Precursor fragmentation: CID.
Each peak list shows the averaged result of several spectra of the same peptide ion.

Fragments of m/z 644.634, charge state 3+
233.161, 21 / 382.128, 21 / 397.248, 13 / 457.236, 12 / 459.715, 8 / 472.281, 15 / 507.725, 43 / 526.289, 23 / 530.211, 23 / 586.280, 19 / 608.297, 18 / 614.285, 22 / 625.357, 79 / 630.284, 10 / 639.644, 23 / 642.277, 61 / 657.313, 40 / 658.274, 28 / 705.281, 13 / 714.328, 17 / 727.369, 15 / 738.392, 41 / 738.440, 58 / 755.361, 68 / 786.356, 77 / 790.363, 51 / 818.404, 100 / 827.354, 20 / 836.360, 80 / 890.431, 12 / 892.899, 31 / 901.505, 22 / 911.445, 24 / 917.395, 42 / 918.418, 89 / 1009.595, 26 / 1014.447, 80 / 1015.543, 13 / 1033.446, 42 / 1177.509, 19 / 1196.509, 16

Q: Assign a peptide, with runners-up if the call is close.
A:
1. FIEDHIYPMEAEFYK | confident, 99%

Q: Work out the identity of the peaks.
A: y3 457.236, y4 586.280, y5 657.313, y6 786.356, y7 917.395, y8 1014.447, y8++ 507.725, y9 1177.509, y11++ 714.328, y13++ 836.360, y14++ 892.899, b5 642.277, b6 755.361, b7 918.418, b7++ 459.715, y13-H2O++ 827.354, a2 233.161, a5 614.285, a6 727.369, a7 890.431, internal-EDH 382.128, internal-PMEAEF 705.281

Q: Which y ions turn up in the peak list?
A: y3, y4, y5, y6, y7, y8, y9, y11, y13 and y14.